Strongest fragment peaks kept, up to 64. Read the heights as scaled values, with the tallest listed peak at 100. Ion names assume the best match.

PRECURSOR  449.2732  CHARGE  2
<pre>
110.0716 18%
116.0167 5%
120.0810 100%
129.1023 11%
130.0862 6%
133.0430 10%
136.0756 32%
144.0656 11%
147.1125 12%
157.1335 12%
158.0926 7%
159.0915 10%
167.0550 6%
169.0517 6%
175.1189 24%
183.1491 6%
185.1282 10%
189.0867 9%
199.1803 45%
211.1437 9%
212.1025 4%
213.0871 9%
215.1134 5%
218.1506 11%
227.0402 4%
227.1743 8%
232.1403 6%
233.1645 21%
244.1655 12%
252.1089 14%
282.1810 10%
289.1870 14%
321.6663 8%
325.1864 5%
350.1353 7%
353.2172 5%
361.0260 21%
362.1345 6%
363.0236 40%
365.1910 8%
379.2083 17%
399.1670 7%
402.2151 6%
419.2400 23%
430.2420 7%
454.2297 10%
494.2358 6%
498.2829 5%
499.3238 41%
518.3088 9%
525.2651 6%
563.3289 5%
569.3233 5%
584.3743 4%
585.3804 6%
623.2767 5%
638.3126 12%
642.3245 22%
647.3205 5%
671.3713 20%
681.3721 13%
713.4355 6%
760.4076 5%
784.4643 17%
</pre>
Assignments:
  147.1125 y1 +K
  218.1506 y2 +A
  289.1870 y3 +A
  499.3238 y5 +PL
  671.3713 y7 +GD
  784.4643 y8 +L
  227.1743 b2 +IL
  129.1023 y1-H2O
  130.0862 y1-NH3
  199.1803 a2
  282.1810 internal PLA
  353.2172 internal PLAA
Rank 1: ILGDPLAAK
Assignment confidence: 0.99
Mods: none | Elemental formula: C41H72N10O12 | Calculated monoisotopic mass: 896.5331 Da | Explained intensity: 24% | Protein match: non-specific serine/threonine protein kinase (CHLRE_16g661100v5, A0A2K3CTL5) | Protein positions: 569-577 | Species: Chlamydomonas reinhardtii | Residues whose order the peaks leave open: G3-D4, P5-L6

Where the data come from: The sample was sourced from Chlamydomonas reinhardtii. Experimental condition: strain: 21gr (CC-1690, mt+); genotype: wild type; material: cilia. The enzyme used for digestion was trypsin. These are HCD spectra acquired on Q Exactive HF.